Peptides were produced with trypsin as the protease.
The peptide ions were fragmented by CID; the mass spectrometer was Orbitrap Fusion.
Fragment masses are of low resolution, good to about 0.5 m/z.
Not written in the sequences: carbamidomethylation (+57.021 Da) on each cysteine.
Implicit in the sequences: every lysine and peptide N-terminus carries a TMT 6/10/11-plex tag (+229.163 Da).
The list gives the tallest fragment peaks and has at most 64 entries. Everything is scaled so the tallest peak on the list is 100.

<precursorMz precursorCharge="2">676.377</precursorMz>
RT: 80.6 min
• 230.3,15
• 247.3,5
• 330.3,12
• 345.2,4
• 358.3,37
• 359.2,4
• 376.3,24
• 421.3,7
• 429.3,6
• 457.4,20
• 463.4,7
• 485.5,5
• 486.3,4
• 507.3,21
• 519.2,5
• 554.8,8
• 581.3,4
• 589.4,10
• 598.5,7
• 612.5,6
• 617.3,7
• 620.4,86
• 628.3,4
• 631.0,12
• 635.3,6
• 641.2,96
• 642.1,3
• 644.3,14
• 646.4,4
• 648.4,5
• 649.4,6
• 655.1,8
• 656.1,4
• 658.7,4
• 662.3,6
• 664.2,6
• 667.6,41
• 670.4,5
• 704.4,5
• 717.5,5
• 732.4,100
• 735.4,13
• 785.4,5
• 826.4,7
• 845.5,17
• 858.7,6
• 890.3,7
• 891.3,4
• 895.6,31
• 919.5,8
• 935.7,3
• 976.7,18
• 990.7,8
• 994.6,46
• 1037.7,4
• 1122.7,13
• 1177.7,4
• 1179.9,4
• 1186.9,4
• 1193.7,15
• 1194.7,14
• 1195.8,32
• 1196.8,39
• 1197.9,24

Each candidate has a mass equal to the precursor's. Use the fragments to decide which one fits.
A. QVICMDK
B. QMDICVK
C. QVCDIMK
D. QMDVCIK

QVCDIMK, candidate C.

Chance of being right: 0.99
Matched peaks: a1 (330.3); b1 (358.3); b1 13C (359.2); y1 (376.3); a2 (429.3); b2 (457.4); y2 (507.3); a3 (589.4); b3 (617.3); y3 (620.4); precursor-18^2 (667.6); a4 (704.4); y4-18 (717.5); b4 (732.4); y4 (735.4); b5 (845.5); y5 (895.6); b6 (976.7); y6 (994.6)